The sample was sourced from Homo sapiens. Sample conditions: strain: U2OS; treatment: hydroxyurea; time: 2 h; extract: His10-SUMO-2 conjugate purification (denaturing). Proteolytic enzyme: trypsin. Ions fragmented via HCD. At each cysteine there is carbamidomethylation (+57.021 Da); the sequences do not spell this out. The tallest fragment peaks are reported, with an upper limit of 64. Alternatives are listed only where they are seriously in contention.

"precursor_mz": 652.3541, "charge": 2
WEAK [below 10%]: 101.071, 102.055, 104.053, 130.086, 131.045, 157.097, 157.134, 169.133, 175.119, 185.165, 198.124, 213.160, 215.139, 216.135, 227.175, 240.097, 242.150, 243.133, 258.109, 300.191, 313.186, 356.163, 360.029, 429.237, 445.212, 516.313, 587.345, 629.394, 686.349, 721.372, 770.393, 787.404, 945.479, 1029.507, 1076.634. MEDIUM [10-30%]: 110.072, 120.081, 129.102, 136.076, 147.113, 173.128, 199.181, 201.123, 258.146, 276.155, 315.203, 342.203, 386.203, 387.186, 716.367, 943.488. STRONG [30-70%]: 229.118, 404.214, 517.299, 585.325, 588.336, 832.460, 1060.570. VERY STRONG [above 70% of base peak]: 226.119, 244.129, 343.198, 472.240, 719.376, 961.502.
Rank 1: [+43.0058]-SIVELMAIQEK
Reliability: 0.90
Modified residues: carbamylation on the N-terminus; Elemental formula: C56H98N14O19S; Monoisotopic mass: 1302.6853 Da; Mass error: +6.4 ppm; Share of listed intensity explained: 86%; Neutral mass: 1302.694 Da; Stretches of unproven order: none
Fragment annotation: imm(Q) (101.07) | imm(E) (102.06) | imm(M) (104.05) | y1-H2O (129.10) | y1-NH3 (130.09) | b1 (131.05) | y1 (147.11) | int(IV-CO) (185.17) | int(VE-CO) (201.12) | int(IV) (213.16) | int(EL-CO) (215.14) | a2 (216.14) | b2-H2O (226.12) | int(VE) (229.12) | int(QE-H2O) (240.10) | int(IQ) (242.15) | int(EL) (243.13) | b2 (244.13) | int(QE) (258.11) | y2-H2O (258.15) | y2 (276.16) | int(AIQ) (313.19) | a3 (315.20) | int(IVE) (342.20) | b3 (343.20) | y3-H2O (386.20) | y3-NH3 (387.19) | y3 (404.21) | int(ELMA) (445.21) | b4 (472.24) | y4 (517.30) | b5 (585.33) | y5 (588.34) | b6 (716.37) | y6 (719.38) | b7 (787.40) | y7 (832.46) | y8-H2O (943.49) | y8 (961.50) | y9 (1060.57)